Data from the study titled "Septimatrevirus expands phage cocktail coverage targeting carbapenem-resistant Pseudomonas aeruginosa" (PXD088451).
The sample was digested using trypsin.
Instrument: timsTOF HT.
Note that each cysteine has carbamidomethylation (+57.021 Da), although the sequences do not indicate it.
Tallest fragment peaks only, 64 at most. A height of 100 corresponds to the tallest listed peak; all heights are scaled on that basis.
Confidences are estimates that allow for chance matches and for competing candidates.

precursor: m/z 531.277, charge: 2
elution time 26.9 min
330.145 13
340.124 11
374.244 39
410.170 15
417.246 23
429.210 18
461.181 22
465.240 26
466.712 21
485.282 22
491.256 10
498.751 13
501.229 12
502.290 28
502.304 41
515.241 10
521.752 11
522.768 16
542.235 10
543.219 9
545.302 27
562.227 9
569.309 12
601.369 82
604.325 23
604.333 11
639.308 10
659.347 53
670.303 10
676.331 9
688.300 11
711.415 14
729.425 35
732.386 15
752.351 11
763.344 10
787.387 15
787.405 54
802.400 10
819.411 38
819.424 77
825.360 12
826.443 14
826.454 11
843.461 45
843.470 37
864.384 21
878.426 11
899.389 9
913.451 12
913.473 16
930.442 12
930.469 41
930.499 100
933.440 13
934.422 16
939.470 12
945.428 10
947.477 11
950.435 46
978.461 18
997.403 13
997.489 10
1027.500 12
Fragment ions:
* 930.499 = y8
* 601.369 = y5
* 502.304 = y4
* 374.244 = y3
* 843.470 = y7
* 729.425 = y6
* 461.181 = b4
* 429.210 = internal SNQV
* 913.473 = y8-NH3
* 522.768 = precursor-NH3²⁺
* 787.387 = b7
* 826.443 = y7-NH3
* 688.300 = b6
* 670.303 = b6-H2O
* 542.235 = b5-H2O
* 543.219 = b5-NH3
Ranking: {"MSNQVQVQK": "99%"}
Modifications: none
Formula: C43H76N14O15S
Calculated monoisotopic mass: 1060.5335 Da
Bonds covered: 7 of 8
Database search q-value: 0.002
Measured neutral mass: 1060.539 Da
Termini: one end was not made by the enzyme
Order taken from the database: Q8-K9